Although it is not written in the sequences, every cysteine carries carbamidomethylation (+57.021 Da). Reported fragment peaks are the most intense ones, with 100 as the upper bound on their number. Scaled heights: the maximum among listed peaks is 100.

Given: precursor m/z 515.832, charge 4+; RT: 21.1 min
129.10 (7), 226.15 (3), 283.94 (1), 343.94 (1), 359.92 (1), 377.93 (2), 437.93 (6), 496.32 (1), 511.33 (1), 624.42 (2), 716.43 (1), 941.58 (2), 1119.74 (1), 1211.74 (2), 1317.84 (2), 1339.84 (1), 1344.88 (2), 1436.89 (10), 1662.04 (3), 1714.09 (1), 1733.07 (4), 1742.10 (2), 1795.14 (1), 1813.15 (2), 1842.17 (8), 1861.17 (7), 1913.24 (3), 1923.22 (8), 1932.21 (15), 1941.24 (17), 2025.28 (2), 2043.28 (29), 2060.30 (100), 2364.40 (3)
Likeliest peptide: KAKAPKPKAAKPKSGKPKVT
Assignment confidence: 99%
Modified residues: none; Molecular formula: C94H170N28O23; Monoisotopic mass: 2059.2994 Da; Share of listed intensity explained: 76%; Bond coverage: 13 of 19; Species: Homo sapiens
Peak identities:
  716.43 y7
  941.58 y9
  1211.74 y12
  1339.84 y13
  1436.89 y14
  1662.04 y16
  1733.07 y17
  1861.17 y18
  1932.21 y19
  496.32 b5
  624.42 b6
  1119.74 b11
  1344.88 b13
  1714.09 b17
  1842.17 b18
  1941.24 b19
  1923.22 b19-H2O
  1913.24 a19
  511.33 precursor-H2O++++
  2060.30 precursor

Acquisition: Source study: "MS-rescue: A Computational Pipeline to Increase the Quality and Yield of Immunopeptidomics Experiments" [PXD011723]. Sample origin: Homo sapiens. Conditions of this sample: strain: Jurkat; material: cells; health: T-cell acute lymphoblastic leukemia; treatment: lysis with sodium deoxycholate; dose: 0.25% (w/v); extract: HLA class I immunoprecipitation (W6/32); fraction: pooled odd fractions. Data were acquired on peptides that had not been treated with a protease. The measurements were made on Orbitrap Fusion Lumos.